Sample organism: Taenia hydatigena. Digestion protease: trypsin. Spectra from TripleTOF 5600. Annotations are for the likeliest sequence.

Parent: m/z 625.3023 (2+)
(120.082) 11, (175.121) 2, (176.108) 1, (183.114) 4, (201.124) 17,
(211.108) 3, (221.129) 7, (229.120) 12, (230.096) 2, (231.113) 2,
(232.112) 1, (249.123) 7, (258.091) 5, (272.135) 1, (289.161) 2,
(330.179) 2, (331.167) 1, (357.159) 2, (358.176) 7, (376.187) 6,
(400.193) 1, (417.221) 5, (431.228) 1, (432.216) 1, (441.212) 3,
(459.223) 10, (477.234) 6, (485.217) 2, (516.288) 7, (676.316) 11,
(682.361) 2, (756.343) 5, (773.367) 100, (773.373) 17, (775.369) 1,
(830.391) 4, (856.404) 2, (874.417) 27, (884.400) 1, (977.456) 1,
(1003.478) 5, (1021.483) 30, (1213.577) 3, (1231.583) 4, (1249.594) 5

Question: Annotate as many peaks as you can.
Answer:
- imm F, 120.082
- y1, 175.121
- a2, 201.124
- b2-H2O, 211.108
- internal FT-CO, 221.129
- b2, 229.120
- internal PC(+57.02)-CO, 230.096
- internal FT-H2O, 231.113
- internal FT, 249.123
- internal PC(+57.02), 258.091
- y2-NH3, 272.135
- y2, 289.161
- internal PC(+57.02)V, 357.159
- b3-H2O, 358.176
- b3, 376.187
- y3-NH3, 400.193
- y3, 417.221
- b4-H2O, 459.223
- b4, 477.234
- internal PC(+57.02)VQ, 485.217
- y4, 516.288
- y5, 676.316
- y6-NH3, 756.343
- y6, 773.373
- y7-H2O, 856.404
- y7, 874.417
- y8-H2O, 1003.478
- y8, 1021.483
- parent, 1249.594

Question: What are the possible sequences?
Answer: EVFTPC(+57.02)VQNR
Match confidence: 0.99

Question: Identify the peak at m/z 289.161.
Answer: The signal at m/z 289.161 corresponds to y2, namely the last 2 residues (NR), charge 1+.